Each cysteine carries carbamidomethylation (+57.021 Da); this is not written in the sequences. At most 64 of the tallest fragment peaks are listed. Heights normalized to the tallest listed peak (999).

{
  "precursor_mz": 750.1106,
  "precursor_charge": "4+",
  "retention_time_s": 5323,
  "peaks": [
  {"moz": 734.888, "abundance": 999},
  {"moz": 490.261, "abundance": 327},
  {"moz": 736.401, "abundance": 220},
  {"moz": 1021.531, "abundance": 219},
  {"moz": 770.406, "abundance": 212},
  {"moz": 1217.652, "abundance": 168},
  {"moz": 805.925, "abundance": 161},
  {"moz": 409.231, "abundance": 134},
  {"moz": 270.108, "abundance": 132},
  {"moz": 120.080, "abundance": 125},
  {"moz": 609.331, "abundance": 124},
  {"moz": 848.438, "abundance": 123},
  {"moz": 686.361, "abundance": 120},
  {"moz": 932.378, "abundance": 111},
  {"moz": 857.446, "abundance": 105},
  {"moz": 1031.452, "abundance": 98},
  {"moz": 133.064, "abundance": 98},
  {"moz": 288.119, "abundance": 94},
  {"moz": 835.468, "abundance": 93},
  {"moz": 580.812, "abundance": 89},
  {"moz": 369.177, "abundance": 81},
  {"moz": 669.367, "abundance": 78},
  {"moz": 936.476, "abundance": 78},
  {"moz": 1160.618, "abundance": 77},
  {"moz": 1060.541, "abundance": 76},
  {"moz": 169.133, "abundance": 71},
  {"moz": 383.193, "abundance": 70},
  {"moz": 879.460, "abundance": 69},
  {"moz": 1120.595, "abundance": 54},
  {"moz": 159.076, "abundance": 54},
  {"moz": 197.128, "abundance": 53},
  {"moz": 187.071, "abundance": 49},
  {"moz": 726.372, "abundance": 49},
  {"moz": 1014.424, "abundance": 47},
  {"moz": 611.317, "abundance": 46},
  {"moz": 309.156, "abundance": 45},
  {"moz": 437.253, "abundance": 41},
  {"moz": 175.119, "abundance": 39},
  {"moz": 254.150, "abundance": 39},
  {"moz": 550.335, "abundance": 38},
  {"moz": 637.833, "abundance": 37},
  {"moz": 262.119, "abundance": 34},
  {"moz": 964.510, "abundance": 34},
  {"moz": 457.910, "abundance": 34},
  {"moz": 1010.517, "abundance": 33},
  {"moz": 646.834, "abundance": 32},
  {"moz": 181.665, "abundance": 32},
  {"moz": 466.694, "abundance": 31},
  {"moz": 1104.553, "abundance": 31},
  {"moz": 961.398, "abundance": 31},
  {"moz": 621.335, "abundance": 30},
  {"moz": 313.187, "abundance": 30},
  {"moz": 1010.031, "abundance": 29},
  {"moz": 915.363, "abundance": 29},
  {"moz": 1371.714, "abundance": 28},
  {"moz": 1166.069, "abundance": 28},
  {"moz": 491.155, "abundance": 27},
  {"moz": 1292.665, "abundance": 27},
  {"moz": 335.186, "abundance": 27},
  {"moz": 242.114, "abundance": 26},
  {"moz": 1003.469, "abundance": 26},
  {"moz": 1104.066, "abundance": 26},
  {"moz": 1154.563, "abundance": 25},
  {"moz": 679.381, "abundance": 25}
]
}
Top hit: DATVGDMTSTFNFAAPPNPSKPNLDHPR
Reliability: 99%
Other candidates: -
Elemental formula: C130H197N37O43S; Calculated mass: 2996.4087 Da; Error: +1.5 ppm; Bond coverage: 14 of 27; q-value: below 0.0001; Protein's organism: Mycobacterium tuberculosis; Neutral mass: 2996.413 Da; Order not shown by the fragments: D1-A2, V4-S9, T10-F11, P19-K21, P22-D25, H26-P27
Interpreted peaks:
* 120.080 = imm. F
* 159.076 = a2
* 175.119 = y1
* 187.071 = b2
* 262.119 = internal FN
* 270.108 = b3-H2O
* 288.119 = b3
* 309.156 = internal PPN
* 313.187 = internal PSK
* 369.177 = b4-H2O
* 409.231 = y3
* 457.910 = y12 3+
* 490.261 = y13 3+
* 580.812 = y10 2+
* 621.335 = internal PPNPSK
* 637.833 = y11 2+
* 686.361 = y12 2+
* 726.372 = y13-NH3 2+
* 734.888 = y13 2+
* 770.406 = y14 2+
* 805.925 = y15 2+
* 848.438 = y7
* 879.460 = y16 2+
* 936.476 = y17 2+
* 961.398 = b10-H2O
* 1060.541 = y19 2+
* 1160.618 = y10
* 1371.714 = y12
Probably mixed in: VVDQNM(+15.99)NDVPVGEVGEIVYR (3+, m/z 750.04): y3 437.253, y4 550.335, y5 679.381, y6 736.401, y7 835.468, b8 932.378, y8 964.510, y9 1021.531, b9 1031.452, y10 1120.595, y11 1217.652

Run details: Sample from Mycobacterium tuberculosis H37Rv. Enzymatic digestion was performed using trypsin. Spectrometer: Orbitrap Eclipse.